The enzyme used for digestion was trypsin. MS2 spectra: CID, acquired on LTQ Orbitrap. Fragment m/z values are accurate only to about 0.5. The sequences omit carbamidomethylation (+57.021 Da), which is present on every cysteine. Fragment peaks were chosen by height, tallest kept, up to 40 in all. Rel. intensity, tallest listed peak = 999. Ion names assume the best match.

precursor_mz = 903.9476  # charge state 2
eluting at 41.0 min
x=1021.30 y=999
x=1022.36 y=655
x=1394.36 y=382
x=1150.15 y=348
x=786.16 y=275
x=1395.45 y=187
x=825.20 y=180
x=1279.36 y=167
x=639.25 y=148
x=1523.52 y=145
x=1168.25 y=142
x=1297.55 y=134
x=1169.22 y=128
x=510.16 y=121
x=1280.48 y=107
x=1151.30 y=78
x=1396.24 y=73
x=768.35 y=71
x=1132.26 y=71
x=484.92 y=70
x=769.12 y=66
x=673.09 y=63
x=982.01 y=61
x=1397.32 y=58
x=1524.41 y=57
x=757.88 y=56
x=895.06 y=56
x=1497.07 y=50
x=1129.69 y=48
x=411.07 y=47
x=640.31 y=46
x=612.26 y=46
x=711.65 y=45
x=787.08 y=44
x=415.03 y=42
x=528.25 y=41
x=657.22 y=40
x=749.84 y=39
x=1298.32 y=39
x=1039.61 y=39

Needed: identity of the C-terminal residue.
Lysine, symbol K.

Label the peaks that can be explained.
{"y3": 411.07, "y4": 510.16, "b5": 528.25, "y5": 639.25, "b6": 657.22, "b7": 786.16, "b7 13C": 787.08, "y6": 825.20, "y8": 1021.30, "y8 13C": 1022.36, "y9-H2O": 1132.26, "y9": 1150.15, "y9 13C": 1151.30, "b10": 1168.25, "b10 13C": 1169.22, "y10": 1279.36, "y10 13C": 1280.48, "b11": 1297.55, "y11": 1394.36, "y11 13C": 1395.45, "y12": 1523.52, "y12 13C": 1524.41}

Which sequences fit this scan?
LGIEDEEPVWEVTYK
Chance of being right: 99%

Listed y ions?
y3, y4, y5, y6, y8, y9, y10, y11 and y12.